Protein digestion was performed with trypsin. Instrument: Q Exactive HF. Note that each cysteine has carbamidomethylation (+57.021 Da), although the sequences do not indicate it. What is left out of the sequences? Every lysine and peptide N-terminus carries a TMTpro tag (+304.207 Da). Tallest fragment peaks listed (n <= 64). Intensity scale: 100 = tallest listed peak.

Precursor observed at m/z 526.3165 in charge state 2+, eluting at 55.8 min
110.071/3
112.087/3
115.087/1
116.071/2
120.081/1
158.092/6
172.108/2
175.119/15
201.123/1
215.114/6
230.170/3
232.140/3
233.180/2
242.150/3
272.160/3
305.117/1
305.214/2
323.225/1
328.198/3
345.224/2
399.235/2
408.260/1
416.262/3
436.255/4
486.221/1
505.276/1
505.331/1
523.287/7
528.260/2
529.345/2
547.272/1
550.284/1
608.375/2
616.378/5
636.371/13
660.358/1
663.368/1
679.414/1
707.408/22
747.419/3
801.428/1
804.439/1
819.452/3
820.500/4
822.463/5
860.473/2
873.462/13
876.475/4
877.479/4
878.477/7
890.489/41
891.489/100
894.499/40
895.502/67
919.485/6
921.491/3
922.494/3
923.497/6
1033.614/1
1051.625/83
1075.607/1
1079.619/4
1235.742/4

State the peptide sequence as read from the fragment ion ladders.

The precursor at m/z 526.3165, charge 2+, has a neutral mass of 1050.618 Da.

y ions read from the C-terminal end; the starting point is water plus a proton (19.018):
y1 175.119: +156.101 = R
y2 232.140: +57.021 = G
y3 345.224: +113.084 = L/I
y4 416.262: +71.038 = A
y5 529.345: +113.083 = L/I
y6 616.378: +87.033 = S
What is left from the last y ion to MH+: 435.25 = M with the terminal +304.21

b ladder as read from the N-terminus, with a proton (1.007) as the base:
b1 436.255: +435.248 = M with the terminal +304.21
b2 523.287: +87.032 = S
b3 636.371: +113.084 = L/I
b4 707.408: +71.037 = A
From the final b ion to the whole peptide (MH+ minus water): 326.21 = a gap (residues unknown)

Calculated mass 1050.618 Da; matched peptide MSLALGR. These steps cannot tell L from I.

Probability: 0.99
Annotated peaks: [(112.09, "Imm-R-NH3"), (158.09, "y_1-NH3"), (175.12, "y_1"), (215.11, "y_2-NH3"), (232.14, "y_2"), (305.21, "intact tag"), (328.20, "y_3-NH3"), (345.22, "y_3"), (399.24, "y_4-NH3"), (408.26, "a_1"), (416.26, "y_4"), (436.26, "b_1"), (505.28, "b_2-H2O"), (523.29, "b_2"), (529.35, "y_5"), (608.38, "a_3"), (616.38, "y_6"), (636.37, "b_3"), (679.41, "a_4"), (707.41, "b_4"), (1051.63, "precursor")]